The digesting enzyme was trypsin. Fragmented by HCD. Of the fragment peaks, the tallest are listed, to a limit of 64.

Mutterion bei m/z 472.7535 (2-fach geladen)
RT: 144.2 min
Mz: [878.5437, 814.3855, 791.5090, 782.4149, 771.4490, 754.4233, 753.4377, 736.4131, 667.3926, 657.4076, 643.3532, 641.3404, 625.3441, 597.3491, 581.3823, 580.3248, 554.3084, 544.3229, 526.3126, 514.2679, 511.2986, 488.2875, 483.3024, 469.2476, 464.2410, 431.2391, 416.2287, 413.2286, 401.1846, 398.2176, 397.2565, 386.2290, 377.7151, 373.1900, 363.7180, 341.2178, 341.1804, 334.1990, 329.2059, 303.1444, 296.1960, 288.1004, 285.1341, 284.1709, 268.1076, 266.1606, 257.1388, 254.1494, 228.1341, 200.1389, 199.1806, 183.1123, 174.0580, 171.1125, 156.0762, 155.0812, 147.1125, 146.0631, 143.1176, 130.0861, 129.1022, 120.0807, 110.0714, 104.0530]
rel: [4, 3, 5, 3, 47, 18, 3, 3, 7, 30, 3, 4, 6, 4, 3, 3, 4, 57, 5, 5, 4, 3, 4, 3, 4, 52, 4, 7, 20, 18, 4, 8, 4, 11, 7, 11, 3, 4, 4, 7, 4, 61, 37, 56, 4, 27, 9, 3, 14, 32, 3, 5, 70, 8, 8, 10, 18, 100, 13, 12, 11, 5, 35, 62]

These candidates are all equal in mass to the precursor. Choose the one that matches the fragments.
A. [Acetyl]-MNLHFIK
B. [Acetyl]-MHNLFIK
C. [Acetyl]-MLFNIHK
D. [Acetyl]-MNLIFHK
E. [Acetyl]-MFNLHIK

D, [Acetyl]-MNLIFHK. b and y ions that find a matching peak: 9 for A, 4 for B, 7 for C, 12 for D and 5 for E.

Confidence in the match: confident, 99%
Labelled peaks:
104.0530  immonium M
110.0714  immonium H
120.0807  immonium F
129.1022  y_1-H2O
130.0861  y_1-NH3
146.0631  a_1
147.1125  y_1
174.0580  b_1
200.1389  internal NL-CO
228.1341  internal NL
257.1388  internal FH-CO
266.1606  y_2-H2O
284.1709  y_2
285.1341  internal FH
288.1004  b_2
329.2059  y_5++
341.2178  internal NLI
373.1900  a_3
377.7151  y_6-NH3++
386.2290  y_6++
398.2176  internal IFH
401.1846  b_3
413.2286  y_3-H2O
431.2391  y_3
464.2410  precursor-NH3++
488.2875  internal NLIF
511.2986  internal LIFH
514.2679  b_4
526.3126  y_4-H2O
544.3229  y_4
657.4076  y_5
754.4233  y_6-NH3
771.4490  y_6